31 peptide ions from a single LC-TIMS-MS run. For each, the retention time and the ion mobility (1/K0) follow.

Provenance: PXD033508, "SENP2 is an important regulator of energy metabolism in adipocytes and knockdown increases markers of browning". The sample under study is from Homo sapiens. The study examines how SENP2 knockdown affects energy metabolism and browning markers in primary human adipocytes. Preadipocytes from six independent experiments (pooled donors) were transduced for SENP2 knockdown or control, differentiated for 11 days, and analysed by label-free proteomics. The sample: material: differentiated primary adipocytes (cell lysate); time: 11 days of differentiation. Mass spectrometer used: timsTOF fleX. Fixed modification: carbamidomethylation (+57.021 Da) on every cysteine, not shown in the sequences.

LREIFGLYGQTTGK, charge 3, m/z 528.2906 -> 1/K0 0.824, RT 35.8 min
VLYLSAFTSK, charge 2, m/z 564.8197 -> 1/K0 0.875, RT 46.4 min
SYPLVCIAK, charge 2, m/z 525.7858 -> 1/K0 0.832, RT 30.9 min
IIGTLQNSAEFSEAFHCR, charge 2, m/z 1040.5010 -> 1/K0 1.208, RT 42.0 min
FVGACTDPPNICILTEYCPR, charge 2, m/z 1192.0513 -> 1/K0 1.223, RT 56.6 min
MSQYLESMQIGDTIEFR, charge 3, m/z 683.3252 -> 1/K0 0.906, RT 57.7 min
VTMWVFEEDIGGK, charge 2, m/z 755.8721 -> 1/K0 0.974, RT 61.3 min
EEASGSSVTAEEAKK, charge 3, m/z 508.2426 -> 1/K0 0.814, RT 4.7 min
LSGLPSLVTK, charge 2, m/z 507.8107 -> 1/K0 0.816, RT 35.8 min
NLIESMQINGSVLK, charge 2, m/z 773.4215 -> 1/K0 1.011, RT 50.2 min
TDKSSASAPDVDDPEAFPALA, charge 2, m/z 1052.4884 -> 1/K0 1.140, RT 43.4 min
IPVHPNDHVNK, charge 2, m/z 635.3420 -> 1/K0 0.881, RT 4.8 min
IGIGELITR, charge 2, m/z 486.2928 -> 1/K0 0.803, RT 41.8 min
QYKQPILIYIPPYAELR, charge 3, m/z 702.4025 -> 1/K0 0.881, RT 60.5 min
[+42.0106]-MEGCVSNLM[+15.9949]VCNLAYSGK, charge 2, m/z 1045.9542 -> 1/K0 1.230, RT 53.8 min
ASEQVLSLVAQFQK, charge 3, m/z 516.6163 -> 1/K0 0.804, RT 58.9 min
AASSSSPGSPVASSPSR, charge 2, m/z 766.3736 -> 1/K0 0.956, RT 5.3 min
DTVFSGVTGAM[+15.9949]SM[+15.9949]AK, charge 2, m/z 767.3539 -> 1/K0 0.985, RT 24.1 min
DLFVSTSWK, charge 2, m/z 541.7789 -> 1/K0 0.832, RT 44.4 min
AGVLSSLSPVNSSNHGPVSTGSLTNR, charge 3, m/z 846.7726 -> 1/K0 0.939, RT 35.3 min
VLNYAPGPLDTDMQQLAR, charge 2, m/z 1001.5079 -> 1/K0 1.120, RT 50.7 min
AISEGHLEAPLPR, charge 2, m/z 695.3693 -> 1/K0 0.980, RT 20.4 min
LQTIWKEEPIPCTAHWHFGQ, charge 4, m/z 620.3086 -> 1/K0 0.867, RT 48.6 min
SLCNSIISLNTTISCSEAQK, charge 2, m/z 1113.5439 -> 1/K0 1.203, RT 48.5 min
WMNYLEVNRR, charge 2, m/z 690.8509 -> 1/K0 0.980, RT 32.9 min
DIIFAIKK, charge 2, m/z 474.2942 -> 1/K0 0.812, RT 29.7 min
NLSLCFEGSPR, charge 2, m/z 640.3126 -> 1/K0 0.914, RT 35.4 min
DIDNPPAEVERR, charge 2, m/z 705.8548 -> 1/K0 0.949, RT 7.5 min
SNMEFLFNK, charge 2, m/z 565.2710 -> 1/K0 0.852, RT 43.7 min
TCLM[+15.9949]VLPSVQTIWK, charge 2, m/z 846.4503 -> 1/K0 1.054, RT 60.1 min
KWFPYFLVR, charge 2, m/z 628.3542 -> 1/K0 0.905, RT 57.5 min